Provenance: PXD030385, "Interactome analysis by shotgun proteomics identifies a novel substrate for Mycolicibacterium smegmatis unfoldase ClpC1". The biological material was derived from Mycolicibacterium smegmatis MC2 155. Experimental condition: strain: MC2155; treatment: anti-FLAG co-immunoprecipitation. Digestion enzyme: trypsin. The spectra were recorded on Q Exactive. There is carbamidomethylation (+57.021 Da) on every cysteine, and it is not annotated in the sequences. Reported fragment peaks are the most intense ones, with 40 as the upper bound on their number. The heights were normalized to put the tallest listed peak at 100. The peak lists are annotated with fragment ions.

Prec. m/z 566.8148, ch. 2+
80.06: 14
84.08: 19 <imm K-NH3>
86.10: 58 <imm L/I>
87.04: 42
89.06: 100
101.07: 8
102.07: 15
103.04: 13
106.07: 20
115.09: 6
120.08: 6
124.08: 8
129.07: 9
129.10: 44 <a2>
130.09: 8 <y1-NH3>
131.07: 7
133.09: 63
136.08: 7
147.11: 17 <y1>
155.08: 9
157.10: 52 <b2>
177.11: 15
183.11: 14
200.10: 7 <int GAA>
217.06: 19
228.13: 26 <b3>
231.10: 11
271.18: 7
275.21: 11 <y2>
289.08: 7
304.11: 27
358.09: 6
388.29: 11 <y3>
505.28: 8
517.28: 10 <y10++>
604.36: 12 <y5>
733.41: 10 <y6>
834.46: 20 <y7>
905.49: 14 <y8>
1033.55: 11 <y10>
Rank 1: VGAATETDLKK [0.99]
Chemical formula: C48H85N13O18 | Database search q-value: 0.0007 | Taxon: Mycolicibacterium smegmatis | Measured neutral mass: 1131.615 Da